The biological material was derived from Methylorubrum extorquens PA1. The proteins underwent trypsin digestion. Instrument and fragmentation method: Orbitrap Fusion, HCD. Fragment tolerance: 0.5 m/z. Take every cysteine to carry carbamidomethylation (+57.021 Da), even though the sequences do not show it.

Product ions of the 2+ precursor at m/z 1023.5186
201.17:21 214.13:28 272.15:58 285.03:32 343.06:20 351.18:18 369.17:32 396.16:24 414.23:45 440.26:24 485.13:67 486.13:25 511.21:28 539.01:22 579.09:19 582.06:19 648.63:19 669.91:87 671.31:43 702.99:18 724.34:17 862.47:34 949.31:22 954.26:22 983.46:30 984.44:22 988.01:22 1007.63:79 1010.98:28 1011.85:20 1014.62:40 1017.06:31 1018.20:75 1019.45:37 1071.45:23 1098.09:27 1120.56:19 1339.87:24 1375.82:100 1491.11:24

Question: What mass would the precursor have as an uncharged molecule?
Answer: The value is 2045.023 Da, the product of (m/z − 1.00728) and 2.

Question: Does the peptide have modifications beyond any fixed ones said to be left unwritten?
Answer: No modifications to list.

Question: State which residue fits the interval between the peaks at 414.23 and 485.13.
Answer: A gap of 70.90 fits alanine (A), residue mass 71.04.

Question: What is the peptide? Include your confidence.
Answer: AAAAEAADPSALPAFLMTATR (firm)

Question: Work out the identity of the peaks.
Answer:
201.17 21 ?
214.13 28 b3
272.15 58 ?
285.03 32 b4
343.06 20 ?
351.18 18 ?
369.17 32 ?
396.16 24 b5-H2O
414.23 45 b5
440.26 24 ?
485.13 67 b6
486.13 25 b6 13C
511.21 28 ?
539.01 22 ?
579.09 19 y5
582.06 19 ?
648.63 19 ?
669.91 87 ?
671.31 43 b8
702.99 18 ?
724.34 17 ?
862.47 34 ?
949.31 22 ?
954.26 22 ?
983.46 30 ?
984.44 22 ?
988.01 22 y20++
1007.63 79 y9
1010.98 28 ?
1011.85 20 ?
1014.62 40 precursor-H2O++
1017.06 31 ?
1018.20 75 ?
1019.45 37 ?
1071.45 23 ?
1098.09 27 ?
1120.56 19 y10
1339.87 24 ?
1375.82 100 y13
1491.11 24 ?